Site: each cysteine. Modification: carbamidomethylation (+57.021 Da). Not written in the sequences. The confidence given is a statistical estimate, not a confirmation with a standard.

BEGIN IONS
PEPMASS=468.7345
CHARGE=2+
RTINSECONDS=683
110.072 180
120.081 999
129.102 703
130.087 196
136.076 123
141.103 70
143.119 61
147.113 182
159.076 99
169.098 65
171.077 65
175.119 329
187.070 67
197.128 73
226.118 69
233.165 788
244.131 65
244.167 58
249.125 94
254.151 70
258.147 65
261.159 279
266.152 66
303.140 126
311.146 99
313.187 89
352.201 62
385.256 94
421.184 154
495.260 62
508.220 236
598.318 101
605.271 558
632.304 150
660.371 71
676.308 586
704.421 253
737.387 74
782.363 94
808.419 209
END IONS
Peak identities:
147.11  y1
421.18  y3
508.22  y4
605.27  y5
303.14  y5^2
261.16  b2
676.31  b6
129.10  y1-H2O
130.09  y1-NH3
244.13  y2-NH3
233.17  a2
141.10  int(AP-CO)
169.10  int(AP)
120.08  imm. F
Leading candidate: FIAPSCNK (prob. 0.99)
PTMs: only the fixed ones | Formula: C41H65N11O12S | Calculated monoisotopic mass: 935.4535 Da | Intensity explained: 64% | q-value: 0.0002 | Organism: Apis mellifera | Precursor neutral mass: 935.454 Da

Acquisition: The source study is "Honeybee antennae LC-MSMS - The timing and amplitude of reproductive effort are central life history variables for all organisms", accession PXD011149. Species sampled: Apis mellifera. The peptides come from proteins digested with trypsin. For these measurements the instrument was Q Exactive.